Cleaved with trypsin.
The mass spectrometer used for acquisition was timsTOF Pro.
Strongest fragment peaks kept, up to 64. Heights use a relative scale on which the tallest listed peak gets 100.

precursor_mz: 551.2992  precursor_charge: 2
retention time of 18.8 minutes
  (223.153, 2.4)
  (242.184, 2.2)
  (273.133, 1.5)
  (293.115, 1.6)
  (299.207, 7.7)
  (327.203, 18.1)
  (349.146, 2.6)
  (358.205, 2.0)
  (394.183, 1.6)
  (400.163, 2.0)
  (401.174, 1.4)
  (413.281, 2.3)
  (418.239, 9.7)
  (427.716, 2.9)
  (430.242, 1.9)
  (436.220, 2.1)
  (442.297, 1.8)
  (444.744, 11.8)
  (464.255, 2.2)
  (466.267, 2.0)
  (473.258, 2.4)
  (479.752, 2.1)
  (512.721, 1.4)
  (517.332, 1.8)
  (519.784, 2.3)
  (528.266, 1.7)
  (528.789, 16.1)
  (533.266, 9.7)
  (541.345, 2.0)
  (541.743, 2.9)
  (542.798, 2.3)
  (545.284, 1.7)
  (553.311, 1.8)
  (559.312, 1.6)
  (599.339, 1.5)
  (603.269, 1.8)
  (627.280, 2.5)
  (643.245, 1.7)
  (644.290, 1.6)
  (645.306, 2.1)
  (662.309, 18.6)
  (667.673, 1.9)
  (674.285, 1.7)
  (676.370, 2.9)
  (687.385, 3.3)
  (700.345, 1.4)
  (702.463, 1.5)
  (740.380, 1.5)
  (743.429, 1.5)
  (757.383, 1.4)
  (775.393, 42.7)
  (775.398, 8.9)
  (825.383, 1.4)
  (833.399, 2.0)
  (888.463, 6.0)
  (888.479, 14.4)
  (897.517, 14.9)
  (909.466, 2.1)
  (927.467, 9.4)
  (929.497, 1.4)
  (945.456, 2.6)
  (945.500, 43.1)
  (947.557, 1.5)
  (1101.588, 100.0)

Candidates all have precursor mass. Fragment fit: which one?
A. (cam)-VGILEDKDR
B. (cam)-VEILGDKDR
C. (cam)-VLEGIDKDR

Final answer: A, (cam)-VGILEDKDR. Per candidate, the matched b and y ions number 10 for A, 5 for B and 5 for C.

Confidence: highly likely
Fragment ions: y3 418.239 | y4 533.266 | y5 662.309 | y6 775.393 | y7 888.479 | y7++ 444.744 | y8 945.500 | y8++ 473.258 | b3 327.203 | b8 927.467 | y6-H2O 757.383 | b8-H2O 909.466 | a3 299.207 | precursor 1101.588